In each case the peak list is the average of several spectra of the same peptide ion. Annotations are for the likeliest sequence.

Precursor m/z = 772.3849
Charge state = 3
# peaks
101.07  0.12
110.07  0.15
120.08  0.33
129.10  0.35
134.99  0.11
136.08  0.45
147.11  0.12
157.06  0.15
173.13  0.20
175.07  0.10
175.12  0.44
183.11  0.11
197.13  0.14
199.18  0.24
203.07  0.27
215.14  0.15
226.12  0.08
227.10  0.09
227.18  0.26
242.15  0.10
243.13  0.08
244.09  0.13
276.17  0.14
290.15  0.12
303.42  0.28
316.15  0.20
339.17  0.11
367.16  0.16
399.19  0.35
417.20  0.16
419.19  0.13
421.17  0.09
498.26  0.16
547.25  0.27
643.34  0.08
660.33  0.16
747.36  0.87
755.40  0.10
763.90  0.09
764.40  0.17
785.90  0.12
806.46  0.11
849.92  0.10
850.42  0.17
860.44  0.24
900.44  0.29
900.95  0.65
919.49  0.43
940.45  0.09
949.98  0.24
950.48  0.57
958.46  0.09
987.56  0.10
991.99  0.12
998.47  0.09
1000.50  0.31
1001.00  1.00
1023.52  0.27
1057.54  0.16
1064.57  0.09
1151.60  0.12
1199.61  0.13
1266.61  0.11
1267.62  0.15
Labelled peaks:
747.36	y6
136.08	imm(Y)
175.12	y1
399.19	b4-H2O
1000.50	y16^2+
900.44	y14^2+
203.07	b2
547.25	y4
1023.52	y8
860.44	y7
949.98	y15^2+
316.15	b3
850.42	y13^2+ iso1
498.26	b5-H2O
660.33	y5
417.20	b4
1267.62	y10 iso1
215.14	internal IT
197.13	internal IT-H2O
419.19	y3
991.99	y16-NH3^2+
101.07	imm(Q)
290.15	y2
1151.60	y9
1266.61	y10
242.15	internal IQ
175.07	a2
849.92	y13^2+
421.17	internal TEW[Trp->Kynurenin]
940.45	b16-NH3^2+
Peptide call: SDITVTEW[Trp->Kynurenin]LDKYISIQEDR 0.99
Modifications: oxidation to kynurenine on W8; Molecular formula: C101H159N25O37; Theoretical neutral mass: 2314.1329 Da; Backbone bonds with an ion: 15 of 18; Residues whose order the peaks leave open: S1-D2, E7-L9

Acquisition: The analysed material came from Escherichia coli. Fragmentation type: HCD.